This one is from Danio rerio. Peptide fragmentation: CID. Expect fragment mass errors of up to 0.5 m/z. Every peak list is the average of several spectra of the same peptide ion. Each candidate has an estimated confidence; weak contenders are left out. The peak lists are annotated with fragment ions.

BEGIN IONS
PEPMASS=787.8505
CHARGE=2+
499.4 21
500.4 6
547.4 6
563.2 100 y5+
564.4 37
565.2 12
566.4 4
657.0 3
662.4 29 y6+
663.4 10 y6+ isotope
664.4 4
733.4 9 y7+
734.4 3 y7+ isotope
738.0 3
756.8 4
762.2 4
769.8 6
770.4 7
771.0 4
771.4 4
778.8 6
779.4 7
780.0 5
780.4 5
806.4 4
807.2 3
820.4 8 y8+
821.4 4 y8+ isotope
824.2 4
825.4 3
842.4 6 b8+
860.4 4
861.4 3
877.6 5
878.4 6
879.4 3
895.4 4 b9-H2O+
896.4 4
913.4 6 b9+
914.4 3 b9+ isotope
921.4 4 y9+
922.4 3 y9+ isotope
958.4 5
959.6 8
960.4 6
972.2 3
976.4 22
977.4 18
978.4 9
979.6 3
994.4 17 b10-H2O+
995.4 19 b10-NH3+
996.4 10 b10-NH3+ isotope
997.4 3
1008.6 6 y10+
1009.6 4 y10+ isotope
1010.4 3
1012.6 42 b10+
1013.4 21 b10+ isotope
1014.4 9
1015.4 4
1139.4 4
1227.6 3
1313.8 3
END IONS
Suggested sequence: NFSSMSTSAVPM(ox)GSR - near certain, 99%
Modified residues: oxidation on M12; Chemical formula: C63H103N19O24S2; Intensity explained: 52%; Stretches of unproven order: N1-M5, P11-R15